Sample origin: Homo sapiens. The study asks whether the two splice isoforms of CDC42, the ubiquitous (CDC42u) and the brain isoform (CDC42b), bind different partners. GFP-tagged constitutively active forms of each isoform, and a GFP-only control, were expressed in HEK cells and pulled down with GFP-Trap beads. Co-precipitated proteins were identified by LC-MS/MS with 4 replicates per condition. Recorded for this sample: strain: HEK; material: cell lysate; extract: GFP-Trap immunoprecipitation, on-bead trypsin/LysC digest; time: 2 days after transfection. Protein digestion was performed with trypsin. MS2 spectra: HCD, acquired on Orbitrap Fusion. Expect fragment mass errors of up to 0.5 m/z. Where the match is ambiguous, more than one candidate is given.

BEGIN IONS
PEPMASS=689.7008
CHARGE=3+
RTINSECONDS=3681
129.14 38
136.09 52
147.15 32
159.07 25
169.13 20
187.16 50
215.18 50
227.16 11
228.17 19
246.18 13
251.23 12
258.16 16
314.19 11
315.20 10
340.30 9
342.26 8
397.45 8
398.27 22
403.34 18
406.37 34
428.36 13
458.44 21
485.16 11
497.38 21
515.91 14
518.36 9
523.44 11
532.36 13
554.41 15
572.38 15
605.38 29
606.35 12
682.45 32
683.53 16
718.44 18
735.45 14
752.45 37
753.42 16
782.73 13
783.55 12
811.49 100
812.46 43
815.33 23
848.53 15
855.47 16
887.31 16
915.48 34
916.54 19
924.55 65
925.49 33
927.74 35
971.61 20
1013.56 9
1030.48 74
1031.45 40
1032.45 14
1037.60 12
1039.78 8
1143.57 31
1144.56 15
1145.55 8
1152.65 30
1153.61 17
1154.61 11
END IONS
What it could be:
1. RLQVGQELIDYFSDKQK (0.99)
Calculated mass: 2066.0797 Da; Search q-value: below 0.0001; Taxon: Homo sapiens; Neutral mass: 2066.081 Da; Residues the ladder does not order: R1-Q3, K15-Q16
Identified fragments:
811.49 → b7
1030.48 → y8
924.55 → b8
136.09 → imm Y
812.46 → b7 M+1
1031.45 → y8 M+1
129.14 → a1 or y1-H2O
752.45 → y6
406.37 → b7 2+
915.48 → y7
925.49 → b8 M+1
682.45 → b6
147.15 → y1
1143.57 → y9
1152.65 → b10
605.38 → y5
398.27 → b3
458.44 → y7 2+
497.38 → b4
916.54 → y7 M+1
403.34 → y3
1153.61 → b10 M+1
683.53 → b6 M+1
258.16 → y2-NH3
753.42 → y6 M+1
1144.56 → y9 M+1
572.38 → y9 2+
554.41 → b5
515.91 → y8 2+
606.35 → y5 M+1
1037.60 → b9
518.36 → y4
397.45 → b7-H2O 2+